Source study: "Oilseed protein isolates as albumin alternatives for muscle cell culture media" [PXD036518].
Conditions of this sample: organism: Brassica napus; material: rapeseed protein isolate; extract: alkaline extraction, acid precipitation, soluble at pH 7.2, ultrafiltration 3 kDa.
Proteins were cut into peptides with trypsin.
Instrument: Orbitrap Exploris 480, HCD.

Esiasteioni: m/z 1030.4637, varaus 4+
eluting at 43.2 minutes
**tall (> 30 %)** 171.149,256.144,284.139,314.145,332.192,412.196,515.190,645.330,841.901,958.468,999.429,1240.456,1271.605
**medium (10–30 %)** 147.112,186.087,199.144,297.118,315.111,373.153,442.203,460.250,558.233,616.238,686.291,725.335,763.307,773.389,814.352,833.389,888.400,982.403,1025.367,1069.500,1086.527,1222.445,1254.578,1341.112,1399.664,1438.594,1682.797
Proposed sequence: VVPGC[+57.0215]AETFM[+15.9949]DSQPM[+15.9949]QGQQQGQPWQGQQGQQGQQGQK, probability 0.90
Mods: carbamidomethylation on C5, oxidation on M10 and oxidation on M15
Chemical formula: C169H260N54O61S3
Theoretical neutral mass: 4117.8065 Da
Precursor mass error: +4.7 ppm
Matched intensity: 79%
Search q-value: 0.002
From protein: 11S globulin (DARMORV10_A01P09420.1, A0A816XM00)
Protein's organism: Brassica napus
Observed mass: 4117.826 Da
Residues the ladder does not order: P3-Q13, P14-Q22, P23-W24, G26-Q27, G29-Q30, G32-Q33, G35-Q36
Identified fragments:
147.112 → y1
171.149 → a2
186.087 → internal QG
199.144 → b2
256.144 → internal PW-CO
284.139 → internal PW
314.145 → internal QGQ
315.111 → internal PGC[+57.0215]
332.192 → y3
373.153 → internal QPM[+15.9949]
412.196 → internal QPW
442.203 → internal QGQQ
460.250 → y4
515.190 → internal PGC[+57.0215]AE
558.233 → internal PM[+15.9949]QGQ
616.238 → internal PGC[+57.0215]AET
645.330 → y6
686.291 → internal PM[+15.9949]QGQQ
725.335 → internal PWQGQQ
773.389 → y7
833.389 → y15-NH3++
841.901 → y15++
958.468 → y9
1069.500 → y10-NH3
1086.527 → y10
1254.578 → y12-NH3
1271.605 → y12
1341.112 → y24++
1399.664 → y13
1438.594 → b13
1682.797 → y15